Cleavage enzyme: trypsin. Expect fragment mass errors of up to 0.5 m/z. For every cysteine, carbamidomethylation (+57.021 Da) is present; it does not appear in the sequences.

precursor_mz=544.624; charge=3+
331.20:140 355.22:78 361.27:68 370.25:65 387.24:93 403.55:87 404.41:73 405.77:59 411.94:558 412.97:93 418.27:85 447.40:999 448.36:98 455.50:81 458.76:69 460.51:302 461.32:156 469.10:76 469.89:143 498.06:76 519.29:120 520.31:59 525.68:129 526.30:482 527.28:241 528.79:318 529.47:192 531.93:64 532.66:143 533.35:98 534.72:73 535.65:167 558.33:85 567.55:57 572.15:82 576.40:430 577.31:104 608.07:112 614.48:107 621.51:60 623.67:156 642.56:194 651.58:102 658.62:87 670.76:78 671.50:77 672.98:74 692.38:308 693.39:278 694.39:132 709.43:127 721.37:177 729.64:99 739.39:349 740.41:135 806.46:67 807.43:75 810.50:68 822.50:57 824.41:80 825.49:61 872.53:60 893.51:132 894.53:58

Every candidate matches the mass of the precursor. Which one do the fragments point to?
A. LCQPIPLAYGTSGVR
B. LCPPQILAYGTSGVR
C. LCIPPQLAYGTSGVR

C
Matching the b and y ions to the spectrum gives 12 for A, 11 for B and 14 for C.

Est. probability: 99%
Annotation: [(331.20, "y3"), (418.27, "y4"), (519.29, "y5"), (576.40, "y6"), (739.39, "y7"), (370.25, "y7(2+)"), (810.50, "y8"), (405.77, "y8(2+)"), (526.30, "y10(2+)"), (623.67, "y12(2+)"), (387.24, "b3"), (709.43, "b6"), (822.50, "b7"), (411.94, "b7(2+)"), (893.51, "b8"), (447.40, "b8(2+)"), (528.79, "b9(2+)"), (608.07, "b11(2+)"), (651.58, "b12(2+)"), (729.64, "b14(2+)"), (558.33, "y6-H2O"), (692.38, "b6-NH3"), (642.56, "b12-H2O(2+)"), (577.31, "y6 iso1"), (740.41, "y7 iso1"), (894.53, "b8 iso1")]